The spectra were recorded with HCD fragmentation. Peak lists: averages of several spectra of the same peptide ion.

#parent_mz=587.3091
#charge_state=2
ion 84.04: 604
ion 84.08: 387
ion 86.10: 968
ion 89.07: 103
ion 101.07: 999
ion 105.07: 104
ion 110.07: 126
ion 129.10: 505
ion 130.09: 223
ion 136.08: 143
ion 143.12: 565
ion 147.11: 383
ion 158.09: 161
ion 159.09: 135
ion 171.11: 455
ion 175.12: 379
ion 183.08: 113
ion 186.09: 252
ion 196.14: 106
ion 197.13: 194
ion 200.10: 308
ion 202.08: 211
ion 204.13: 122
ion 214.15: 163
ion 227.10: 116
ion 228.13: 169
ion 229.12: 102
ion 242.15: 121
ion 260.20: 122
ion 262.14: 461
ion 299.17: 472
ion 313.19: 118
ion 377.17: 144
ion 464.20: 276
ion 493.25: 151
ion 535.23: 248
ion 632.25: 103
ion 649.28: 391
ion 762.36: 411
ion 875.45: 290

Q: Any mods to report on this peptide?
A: Nope.

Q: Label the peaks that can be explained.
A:
147.11 y1 +K
262.14 y2 +D
377.17 y3 +D
464.20 y4 +S
535.23 y5 +A
649.28 y6 +N
762.36 y7 +L
875.45 y8 +L
171.11 b2 +VA
299.17 b3 +Q
129.10 y1-H2O
130.09 y1-NH3
632.25 y6-NH3
493.25 y9-H2O 2+
143.12 a2
158.09 int(NA-CO)
186.09 int(NA)
200.10 int(AQ)
214.15 int(QL-CO)
228.13 int(LN)
242.15 int(QL)
313.19 int(AQL)
84.04 Imm-Q-NH3
84.08 Imm-K-NH3
86.10 Imm-L/I
101.07 Imm-Q

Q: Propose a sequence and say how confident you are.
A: VAQLLNASDDK
Confidence: very high, 99%

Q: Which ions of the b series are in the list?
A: b2 and b3.

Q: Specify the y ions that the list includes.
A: y1, y2, y3, y4, y5, y6, y7 and y8.